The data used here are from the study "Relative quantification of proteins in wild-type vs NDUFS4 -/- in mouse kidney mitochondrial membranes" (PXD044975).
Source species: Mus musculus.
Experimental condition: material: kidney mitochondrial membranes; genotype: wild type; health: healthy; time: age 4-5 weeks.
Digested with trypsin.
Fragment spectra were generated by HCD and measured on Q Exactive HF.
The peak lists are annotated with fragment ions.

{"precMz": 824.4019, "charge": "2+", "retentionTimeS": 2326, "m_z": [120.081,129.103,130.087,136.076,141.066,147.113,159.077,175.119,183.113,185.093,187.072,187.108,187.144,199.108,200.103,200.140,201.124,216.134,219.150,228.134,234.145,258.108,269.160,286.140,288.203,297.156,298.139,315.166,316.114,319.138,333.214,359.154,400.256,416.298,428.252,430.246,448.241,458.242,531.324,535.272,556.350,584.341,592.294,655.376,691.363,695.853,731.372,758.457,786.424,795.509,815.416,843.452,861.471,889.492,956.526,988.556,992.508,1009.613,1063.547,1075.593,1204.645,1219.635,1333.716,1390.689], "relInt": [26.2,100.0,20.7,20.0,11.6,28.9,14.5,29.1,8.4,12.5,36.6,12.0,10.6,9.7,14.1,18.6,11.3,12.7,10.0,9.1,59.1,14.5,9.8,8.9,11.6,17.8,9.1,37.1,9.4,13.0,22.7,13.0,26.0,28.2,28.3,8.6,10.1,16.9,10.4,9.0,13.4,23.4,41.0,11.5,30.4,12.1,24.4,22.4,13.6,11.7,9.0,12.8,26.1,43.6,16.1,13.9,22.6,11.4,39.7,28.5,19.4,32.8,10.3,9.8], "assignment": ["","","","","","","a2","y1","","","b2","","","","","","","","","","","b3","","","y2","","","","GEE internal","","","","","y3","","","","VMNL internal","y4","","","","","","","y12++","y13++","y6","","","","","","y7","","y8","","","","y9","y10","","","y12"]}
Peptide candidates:
1) AN[+0.9840]AGEESVMNLDKLR (prob. 98%)
Mods: deamidation on N2; Calculated monoisotopic mass: 1646.7934 Da; Mass error: -2.5 ppm; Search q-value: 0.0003; Protein match: Succinate dehydrogenase [ubiquinone] flavoprotein subunit, mitochondrial (Sdha, Q8K2B3); Taxon: Mus musculus; Precursor neutral mass: 1646.789 Da